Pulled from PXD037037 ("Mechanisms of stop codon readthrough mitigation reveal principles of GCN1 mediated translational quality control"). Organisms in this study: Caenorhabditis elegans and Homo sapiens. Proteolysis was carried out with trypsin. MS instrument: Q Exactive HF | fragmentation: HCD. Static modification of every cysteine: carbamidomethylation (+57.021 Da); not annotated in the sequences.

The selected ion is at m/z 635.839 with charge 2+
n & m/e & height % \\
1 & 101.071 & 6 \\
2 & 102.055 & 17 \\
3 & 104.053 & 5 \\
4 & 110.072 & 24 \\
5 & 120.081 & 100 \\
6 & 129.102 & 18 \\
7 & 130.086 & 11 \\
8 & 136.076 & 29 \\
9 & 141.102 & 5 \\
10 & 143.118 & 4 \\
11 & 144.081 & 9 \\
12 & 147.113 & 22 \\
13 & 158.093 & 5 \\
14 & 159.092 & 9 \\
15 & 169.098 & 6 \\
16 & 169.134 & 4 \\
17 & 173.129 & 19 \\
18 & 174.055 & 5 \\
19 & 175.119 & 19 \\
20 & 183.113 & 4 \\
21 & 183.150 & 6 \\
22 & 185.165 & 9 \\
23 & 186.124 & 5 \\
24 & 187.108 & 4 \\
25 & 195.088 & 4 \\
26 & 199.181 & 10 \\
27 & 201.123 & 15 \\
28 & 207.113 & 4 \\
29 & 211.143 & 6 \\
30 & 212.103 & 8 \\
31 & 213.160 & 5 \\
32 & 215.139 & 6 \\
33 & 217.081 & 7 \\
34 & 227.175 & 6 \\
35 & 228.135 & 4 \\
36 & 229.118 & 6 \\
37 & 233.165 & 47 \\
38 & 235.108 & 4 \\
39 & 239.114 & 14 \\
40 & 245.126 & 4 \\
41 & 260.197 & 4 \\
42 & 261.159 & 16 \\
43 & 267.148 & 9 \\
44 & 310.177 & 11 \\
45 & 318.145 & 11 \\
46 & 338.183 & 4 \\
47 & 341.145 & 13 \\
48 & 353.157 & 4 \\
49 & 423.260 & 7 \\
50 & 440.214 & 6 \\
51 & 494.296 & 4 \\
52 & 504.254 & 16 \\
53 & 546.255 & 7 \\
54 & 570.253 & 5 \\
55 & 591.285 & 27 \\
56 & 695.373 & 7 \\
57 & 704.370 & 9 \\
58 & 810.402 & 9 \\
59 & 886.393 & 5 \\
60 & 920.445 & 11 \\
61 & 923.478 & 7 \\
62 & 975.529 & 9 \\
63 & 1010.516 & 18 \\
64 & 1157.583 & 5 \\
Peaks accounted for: [(147.113, "y1 +K"), (310.177, "y2 +Y"), (423.260, "y3 +L"), (494.296, "y4 +A"), (695.373, "y6 +NS"), (810.402, "y7 +D"), (923.478, "y8 +L"), (1010.516, "y9 +S"), (1157.583, "y10 +F"), (261.159, "b2 +IF"), (129.102, "y1-H2O"), (130.086, "y1-NH3"), (233.165, "a2"), (173.129, "int SL-CO"), (183.113, "int SL-H2O"), (201.123, "int SL"), (207.113, "int FS-CO"), (229.118, "int LD"), (235.108, "int FS"), (120.081, "Imm-F"), (136.076, "Imm-Y")]
Possible peptides:
* IFSLDNSALYK, high, 99%
PTMs: none | Calculated monoisotopic mass: 1269.6605 Da | Share of listed intensity explained: 51% | Backbone bonds with an ion: 9 of 10 | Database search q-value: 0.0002 | From protein: Bifunctional heparan sulfate N-deacetylase/N-sulfotransferase 1 (hst-1, Q966W3) | Taxon: Caenorhabditis elegans | Order not shown by the fragments: N6-S7